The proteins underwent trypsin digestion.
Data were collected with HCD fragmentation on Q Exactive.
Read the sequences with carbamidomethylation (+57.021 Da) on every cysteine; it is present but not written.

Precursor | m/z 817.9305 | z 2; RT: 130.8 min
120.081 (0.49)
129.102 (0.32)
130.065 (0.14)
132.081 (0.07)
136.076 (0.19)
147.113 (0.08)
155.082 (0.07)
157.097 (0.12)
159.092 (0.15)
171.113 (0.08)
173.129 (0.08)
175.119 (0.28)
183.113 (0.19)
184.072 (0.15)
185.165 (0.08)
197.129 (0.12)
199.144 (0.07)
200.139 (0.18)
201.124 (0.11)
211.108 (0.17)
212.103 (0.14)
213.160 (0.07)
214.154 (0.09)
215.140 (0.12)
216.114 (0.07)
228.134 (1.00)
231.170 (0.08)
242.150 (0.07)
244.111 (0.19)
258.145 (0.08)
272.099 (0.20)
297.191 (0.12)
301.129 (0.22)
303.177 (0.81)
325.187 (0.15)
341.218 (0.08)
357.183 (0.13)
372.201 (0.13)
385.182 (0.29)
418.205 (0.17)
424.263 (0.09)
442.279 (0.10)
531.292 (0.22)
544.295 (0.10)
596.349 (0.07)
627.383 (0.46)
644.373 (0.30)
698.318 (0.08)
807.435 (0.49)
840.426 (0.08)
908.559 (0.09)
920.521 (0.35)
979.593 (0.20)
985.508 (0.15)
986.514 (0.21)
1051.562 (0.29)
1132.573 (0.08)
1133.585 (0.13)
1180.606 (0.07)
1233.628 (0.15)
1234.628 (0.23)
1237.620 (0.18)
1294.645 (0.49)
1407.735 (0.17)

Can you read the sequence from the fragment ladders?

The uncharged mass of the precursor at m/z 817.9305 (2+) is 1633.846 Da.

y fragments, read from the C-terminus, starting with one water and one proton (19.018):
y1 175.119: +156.101 = R
y2 303.177: +128.058 = Q
y3 418.205: +115.028 = D
y4 531.292: +113.087 = L/I
y5 644.373: +113.081 = L/I
y6 807.435: +163.062 = Y
y7 920.521: +113.086 = L/I
y8 1051.562: +131.041 = M
y9 1180.606: +129.044 = E
y10 1237.620: +57.014 = G
y11 1294.645: +57.025 = G
y12 1407.735: +113.090 = L/I
Whole peptide (MH+) minus the last y ion: 227.12 = a gap that could be A + R, or L/I + N, or Q + V

The b series goes from the N-terminus, and its starting value is a proton (1.007):
b2 228.134: +227.127 = a gap that could be A + R, or L/I + N, or Q + V
b3 341.218: +113.084 = L/I

What the steps support is {227.127}LGGEMLYLLDQR; they leave the rest open. I and L are not distinguished.

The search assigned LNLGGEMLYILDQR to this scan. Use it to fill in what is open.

- LN: calculated 227.127, observed 227.127
Its calculated mass is 1633.850 Da, and the precursor gives 1633.846.

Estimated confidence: high, 99%
Fragment annotation: y1 = 175.12; y2 = 303.18; y3 = 418.21; y4 = 531.29; y5 = 644.37; y6 = 807.44; y7 = 920.52; y8 = 1051.56; y9 = 1180.61; y10 = 1237.62; y11 = 1294.65; y12 = 1407.74; b2 = 228.13; b3 = 341.22; b2-NH3 = 211.11; b7-NH3 = 698.32; a2 = 200.14; int(LG) = 171.11; imm(Y) = 136.08